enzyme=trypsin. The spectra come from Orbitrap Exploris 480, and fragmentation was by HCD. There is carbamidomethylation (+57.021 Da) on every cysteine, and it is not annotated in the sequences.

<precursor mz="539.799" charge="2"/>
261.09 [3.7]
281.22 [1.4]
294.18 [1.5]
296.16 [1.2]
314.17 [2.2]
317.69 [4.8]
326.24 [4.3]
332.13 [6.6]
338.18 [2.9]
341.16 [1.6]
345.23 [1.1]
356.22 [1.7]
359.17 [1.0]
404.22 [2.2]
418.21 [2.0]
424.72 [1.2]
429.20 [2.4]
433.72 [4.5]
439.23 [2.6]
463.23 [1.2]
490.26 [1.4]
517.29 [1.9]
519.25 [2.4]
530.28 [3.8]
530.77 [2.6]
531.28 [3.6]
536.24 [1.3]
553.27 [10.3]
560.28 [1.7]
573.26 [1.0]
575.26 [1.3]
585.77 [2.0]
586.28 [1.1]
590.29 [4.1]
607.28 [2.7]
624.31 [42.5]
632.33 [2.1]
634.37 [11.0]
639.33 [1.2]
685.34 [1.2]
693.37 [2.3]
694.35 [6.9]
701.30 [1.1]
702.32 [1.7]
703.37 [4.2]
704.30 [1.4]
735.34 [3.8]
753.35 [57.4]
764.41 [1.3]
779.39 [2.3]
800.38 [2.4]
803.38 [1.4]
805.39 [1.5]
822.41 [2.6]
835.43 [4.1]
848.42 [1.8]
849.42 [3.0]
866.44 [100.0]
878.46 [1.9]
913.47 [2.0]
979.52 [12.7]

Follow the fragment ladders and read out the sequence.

For the precursor at m/z 539.799 in charge state 2+, the neutral mass is 1077.583 Da.

y fragments, read from the C-terminus, starting with one water and one proton (19.018):
y2 338.18: +319.16 = a gap that could be R + Y
y3 439.23: +101.05 = T
y4 553.27: +114.04 = N
y5 624.31: +71.04 = A
y6 753.35: +129.04 = E
y7 866.44: +113.09 = L/I
y8 979.52: +113.08 = L/I
What remains between the final y ion and the whole peptide (MH+)? 99.07 = V

Combined: VLLEANT{319.16}. These steps give only the mass of each gap. Leu and Ile weigh the same, so both are written L.

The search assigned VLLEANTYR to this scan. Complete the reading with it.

Gap 319.16 -> YR (319.164)
Peptide mass: 1077.582 Da (calculated).

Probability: 99%
Fragment assignments: internal LEA-H2O at 296.16, internal LEA at 314.17, b(3) at 326.24, y(2) at 338.18, internal LLE at 356.22, y(7)-H2O 2+ at 424.72, y(7) 2+ at 433.72, y(3) at 439.23, y(8) 2+ at 490.26, y(4)-NH3 at 536.24, y(4) at 553.27, y(5)-NH3 at 607.28, y(5) at 624.31, y(6)-H2O at 735.34, y(6) at 753.35, y(7)-H2O at 848.42, y(7)-NH3 at 849.42, y(7) at 866.44, y(8) at 979.52